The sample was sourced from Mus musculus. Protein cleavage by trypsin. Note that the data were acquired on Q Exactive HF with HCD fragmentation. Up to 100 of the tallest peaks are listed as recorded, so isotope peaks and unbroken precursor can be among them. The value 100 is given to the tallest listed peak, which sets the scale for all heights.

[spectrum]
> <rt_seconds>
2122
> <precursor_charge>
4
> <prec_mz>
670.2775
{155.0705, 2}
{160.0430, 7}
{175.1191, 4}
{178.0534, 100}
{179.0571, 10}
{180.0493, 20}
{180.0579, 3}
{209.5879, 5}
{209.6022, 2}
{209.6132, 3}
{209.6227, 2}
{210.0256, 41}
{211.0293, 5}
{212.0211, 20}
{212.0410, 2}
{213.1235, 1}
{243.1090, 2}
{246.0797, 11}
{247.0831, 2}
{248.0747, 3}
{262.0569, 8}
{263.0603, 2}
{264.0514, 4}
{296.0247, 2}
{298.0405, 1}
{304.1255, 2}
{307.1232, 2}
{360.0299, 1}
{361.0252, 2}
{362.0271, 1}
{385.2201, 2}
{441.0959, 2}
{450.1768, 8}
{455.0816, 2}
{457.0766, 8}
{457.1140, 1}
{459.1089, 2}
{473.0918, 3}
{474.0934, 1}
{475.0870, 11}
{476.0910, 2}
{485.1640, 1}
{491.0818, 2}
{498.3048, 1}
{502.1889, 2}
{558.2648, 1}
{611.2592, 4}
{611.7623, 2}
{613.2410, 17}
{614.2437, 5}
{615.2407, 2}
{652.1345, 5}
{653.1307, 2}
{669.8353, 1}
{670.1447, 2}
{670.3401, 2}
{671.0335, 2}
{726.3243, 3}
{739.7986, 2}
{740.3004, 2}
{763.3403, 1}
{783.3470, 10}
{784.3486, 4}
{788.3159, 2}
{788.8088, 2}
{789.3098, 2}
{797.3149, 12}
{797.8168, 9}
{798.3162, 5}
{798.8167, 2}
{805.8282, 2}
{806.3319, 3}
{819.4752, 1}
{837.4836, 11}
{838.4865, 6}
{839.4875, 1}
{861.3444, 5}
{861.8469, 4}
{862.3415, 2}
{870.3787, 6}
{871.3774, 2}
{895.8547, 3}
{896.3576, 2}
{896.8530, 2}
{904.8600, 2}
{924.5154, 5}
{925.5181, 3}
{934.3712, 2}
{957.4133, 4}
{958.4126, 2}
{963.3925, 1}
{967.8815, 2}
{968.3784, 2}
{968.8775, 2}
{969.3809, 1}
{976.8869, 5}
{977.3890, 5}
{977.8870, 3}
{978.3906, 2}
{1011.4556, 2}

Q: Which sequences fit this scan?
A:
1. QRGESC(+57.02)SEMRPC(+57.02)DQSSGLYC(+57.02)DR 0.99

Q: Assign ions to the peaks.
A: y1 175.12, y4^2+ 307.12, y3 450.18, b5 558.26, b10^2+ 611.26, b10^2+ 13C 611.76, y4 613.24, y4 13C 614.24, y5 726.32, b12^2+ 739.80, b12^2+ 13C 740.30, y6 783.35, y6 13C 784.35, b13-H2O^2+ 788.32, b13^2+ 797.31, b13^2+ 13C 797.82, b13^2+ 13C2 798.32, b13^2+ 13C3 798.82, b14^2+ 861.34, b14^2+ 13C 861.85, b14^2+ 13C2 862.34, y7 870.38, y7 13C 871.38, b15-H2O^2+ 895.85, b15-H2O^2+ 13C 896.36, b15-H2O^2+ 13C2 896.85, b15^2+ 904.86, b8 934.37, y8 957.41, y8 13C 958.41, b17-H2O^2+ 967.88, b17-H2O^2+ 13C 968.38, b17-H2O^2+ 13C2 968.88, b17-H2O^2+ 13C3 969.38, b17^2+ 976.89, b17^2+ 13C 977.39, b17^2+ 13C2 977.89, b17^2+ 13C3 978.39

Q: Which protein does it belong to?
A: CCN family member 3 (Ccn3, Q64299), residues 64 to 85.